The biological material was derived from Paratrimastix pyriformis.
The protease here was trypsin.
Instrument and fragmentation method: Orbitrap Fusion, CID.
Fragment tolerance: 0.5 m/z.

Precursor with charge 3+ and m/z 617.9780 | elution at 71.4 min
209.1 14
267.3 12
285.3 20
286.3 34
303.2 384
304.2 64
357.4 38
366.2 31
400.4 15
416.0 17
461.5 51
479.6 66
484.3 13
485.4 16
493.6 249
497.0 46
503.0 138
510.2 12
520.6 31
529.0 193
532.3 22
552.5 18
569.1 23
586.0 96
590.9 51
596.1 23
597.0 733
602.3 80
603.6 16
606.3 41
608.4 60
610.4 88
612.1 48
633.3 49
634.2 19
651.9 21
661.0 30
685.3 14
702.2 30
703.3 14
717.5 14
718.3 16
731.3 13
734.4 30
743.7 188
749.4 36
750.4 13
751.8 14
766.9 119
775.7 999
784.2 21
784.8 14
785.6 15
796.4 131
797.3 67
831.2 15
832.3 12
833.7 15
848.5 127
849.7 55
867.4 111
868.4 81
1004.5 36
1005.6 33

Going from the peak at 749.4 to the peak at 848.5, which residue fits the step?
The residue matching the gap of 99.1 is valine (V), residue mass 99.1.

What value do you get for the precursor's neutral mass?
With 1.00728 as the proton mass, (m/z − 1.00728) × 3 = 1850.912 Da.

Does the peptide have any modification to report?
Affirmative: a TMT 6/10/11-plex tag on the N-terminus and oxidation on M3.

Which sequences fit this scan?
1. (tmt)-GLM(ox)TTVHAYTNDQR: 0.99

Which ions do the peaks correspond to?
y2: 303.2
b7 2+: 493.6
y8 2+: 503.0
b8 2+: 529.0
y4: 532.3
b9 2+: 610.4
y5: 633.3
y5 13C: 634.2
b10-H2O 2+: 651.9
b10 2+: 661.0
b5: 749.4
b5 13C: 750.4
b12 2+: 775.7
y6: 796.4
y6 13C: 797.3
b6: 848.5
y7: 867.4
y8: 1004.5

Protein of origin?
Glyceraldehyde-3-phosphate dehydrogenase (GAPDH3, A0SNX1), residues 188 to 201.

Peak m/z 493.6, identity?
The signal at m/z 493.6 corresponds to b7 2+, namely the first 7 residues (GLMTTVH), charge 2+.